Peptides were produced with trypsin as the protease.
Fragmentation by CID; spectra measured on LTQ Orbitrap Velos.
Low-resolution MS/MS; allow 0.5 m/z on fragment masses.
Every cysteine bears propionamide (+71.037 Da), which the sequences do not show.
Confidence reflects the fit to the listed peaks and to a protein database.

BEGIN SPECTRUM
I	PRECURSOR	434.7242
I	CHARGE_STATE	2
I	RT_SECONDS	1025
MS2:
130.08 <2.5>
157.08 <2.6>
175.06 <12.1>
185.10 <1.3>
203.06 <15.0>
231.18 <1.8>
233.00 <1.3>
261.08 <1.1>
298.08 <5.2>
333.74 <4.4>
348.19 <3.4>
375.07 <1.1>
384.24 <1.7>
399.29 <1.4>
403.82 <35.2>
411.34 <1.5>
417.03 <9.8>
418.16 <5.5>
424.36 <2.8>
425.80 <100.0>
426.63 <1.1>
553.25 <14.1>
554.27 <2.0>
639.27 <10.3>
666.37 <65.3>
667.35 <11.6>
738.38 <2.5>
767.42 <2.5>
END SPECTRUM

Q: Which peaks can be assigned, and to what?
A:
424.36,y3 +NYK
553.25,y4 +E
666.37,y5 +I
333.74,y5^2
767.42,y6 +T
203.06,b2 +TT
130.08,y1-NH3
185.10,b2-H2O
298.08,b3-H2O
175.06,a2
425.80,parent-H2O^2
554.27,y4 iso1
667.35,y5 iso1

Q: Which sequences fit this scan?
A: TTIENYK
ID confidence: 98%

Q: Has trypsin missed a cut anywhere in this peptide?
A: No site was missed.